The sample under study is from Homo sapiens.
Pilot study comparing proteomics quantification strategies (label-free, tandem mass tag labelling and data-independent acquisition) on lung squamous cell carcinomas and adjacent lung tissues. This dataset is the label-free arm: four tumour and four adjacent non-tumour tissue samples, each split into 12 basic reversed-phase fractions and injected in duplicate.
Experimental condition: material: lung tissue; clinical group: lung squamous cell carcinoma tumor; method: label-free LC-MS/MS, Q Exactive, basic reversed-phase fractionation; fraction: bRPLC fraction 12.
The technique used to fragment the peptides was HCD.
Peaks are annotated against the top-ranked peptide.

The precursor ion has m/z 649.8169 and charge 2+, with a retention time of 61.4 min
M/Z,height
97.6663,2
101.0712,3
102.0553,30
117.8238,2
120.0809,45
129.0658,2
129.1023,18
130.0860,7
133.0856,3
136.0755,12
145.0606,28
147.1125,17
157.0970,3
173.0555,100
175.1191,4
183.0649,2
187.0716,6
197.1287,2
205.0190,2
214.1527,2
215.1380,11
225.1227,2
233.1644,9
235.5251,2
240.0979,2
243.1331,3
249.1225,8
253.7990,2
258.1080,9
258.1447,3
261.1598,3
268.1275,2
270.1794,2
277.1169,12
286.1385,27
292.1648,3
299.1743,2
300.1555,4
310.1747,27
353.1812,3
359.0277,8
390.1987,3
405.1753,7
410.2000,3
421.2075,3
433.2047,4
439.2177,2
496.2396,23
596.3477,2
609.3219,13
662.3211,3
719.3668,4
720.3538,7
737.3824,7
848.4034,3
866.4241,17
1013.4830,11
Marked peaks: Q immonium at 101.0712; E immonium at 102.0553; F immonium at 120.0809; y1-H2O at 129.1023; y1-NH3 at 130.0860; Y immonium at 136.0755; a1 at 145.0606; y1 at 147.1125; b1 at 173.0555; internal-GE at 187.0716; internal-LF-CO at 233.1644; internal-EQ-H2O at 240.0979; internal-FE-CO at 249.1225; internal-EQ at 258.1080; a2 at 258.1447; internal-LF at 261.1598; b2-H2O at 268.1275; internal-FE at 277.1169; b2 at 286.1385; y2-H2O at 292.1648; internal-LGE at 300.1555; y2 at 310.1747; internal-LFE at 390.1987; internal-FEQ at 405.1753; y3-H2O at 421.2075; b3 at 433.2047; y3 at 439.2177; y4 at 496.2396; y5 at 609.3219; y6-H2O at 719.3668; y6-NH3 at 720.3538; y6 at 737.3824; y7-H2O at 848.4034; y7 at 866.4241; y8 at 1013.4830
Leading candidate: (+43.01)-ELFEQLGEYK, 99%
Molecular formula: C59H87N13O20; Theoretical neutral mass: 1297.6190 Da; Error: +0.2 ppm; Matched intensity: 88%; Species: Homo sapiens; Order not fixed by the main ion series: none